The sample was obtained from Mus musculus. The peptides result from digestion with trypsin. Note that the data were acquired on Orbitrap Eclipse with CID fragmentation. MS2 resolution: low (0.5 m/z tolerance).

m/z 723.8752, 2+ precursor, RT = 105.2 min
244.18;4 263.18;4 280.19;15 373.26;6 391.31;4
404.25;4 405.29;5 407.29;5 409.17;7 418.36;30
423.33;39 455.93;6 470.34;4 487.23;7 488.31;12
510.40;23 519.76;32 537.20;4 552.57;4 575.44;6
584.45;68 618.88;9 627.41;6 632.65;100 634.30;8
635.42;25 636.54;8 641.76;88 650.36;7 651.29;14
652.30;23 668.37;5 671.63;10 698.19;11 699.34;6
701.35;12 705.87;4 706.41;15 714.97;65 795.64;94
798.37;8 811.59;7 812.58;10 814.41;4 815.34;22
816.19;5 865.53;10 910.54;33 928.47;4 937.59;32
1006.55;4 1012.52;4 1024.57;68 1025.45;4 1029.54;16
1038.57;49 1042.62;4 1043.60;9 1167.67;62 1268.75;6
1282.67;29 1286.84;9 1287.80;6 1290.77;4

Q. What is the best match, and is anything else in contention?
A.
* (+304.21)-ITIYDQENF 0.99

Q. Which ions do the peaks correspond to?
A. 263.18 (y2-17), 280.19 (y2), 391.31 (y3-18), 409.17 (y3), 418.36 (b1), 537.20 (y4), 632.65 (b3), 634.30 (y5-18), 652.30 (y5), 714.97 (precursor-18(2+)), 795.64 (b4), 798.37 (y6-17), 815.34 (y6), 816.19 (y6 M+1), 910.54 (b5), 928.47 (y7), 1012.52 (y8-17), 1029.54 (y8), 1038.57 (b6), 1167.67 (b7)

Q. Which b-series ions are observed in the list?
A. b1, b3, b4, b5, b6 and b7.

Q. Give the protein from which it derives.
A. Beta-crystallin A1 (Cryba1, P02525), residues 16 to 24.